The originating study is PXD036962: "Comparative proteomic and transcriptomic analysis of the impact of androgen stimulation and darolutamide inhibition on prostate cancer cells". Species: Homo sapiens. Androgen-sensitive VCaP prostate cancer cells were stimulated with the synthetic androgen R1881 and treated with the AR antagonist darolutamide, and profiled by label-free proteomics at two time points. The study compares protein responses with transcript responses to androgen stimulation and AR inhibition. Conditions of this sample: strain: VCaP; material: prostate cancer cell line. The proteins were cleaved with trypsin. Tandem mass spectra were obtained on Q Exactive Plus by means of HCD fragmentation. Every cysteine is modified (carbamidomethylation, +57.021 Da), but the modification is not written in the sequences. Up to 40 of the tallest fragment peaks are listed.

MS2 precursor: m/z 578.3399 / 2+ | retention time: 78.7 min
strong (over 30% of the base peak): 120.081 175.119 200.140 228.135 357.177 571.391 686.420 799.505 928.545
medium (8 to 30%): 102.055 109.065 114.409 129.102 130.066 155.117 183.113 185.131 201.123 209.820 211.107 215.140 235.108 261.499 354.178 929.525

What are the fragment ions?
175.119 y1 +R | 571.391 y5 | 686.420 y6 +N[+0.9840] | 799.505 y7 +L | 928.545 y8 +E | 228.135 b2 +NL | 357.177 b3 +E | 211.107 b2-NH3 | 200.140 a2 | 102.055 E immonium

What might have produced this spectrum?
1) NLELN[+0.9840]GLILR: high

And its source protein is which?
Centrosomal protein of 78 kDa (CEP78, Q5JTW2), residues 124 to 133.

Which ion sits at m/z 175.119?
Peak m/z 175.119 -> y1: the last residue (R), charge 1+.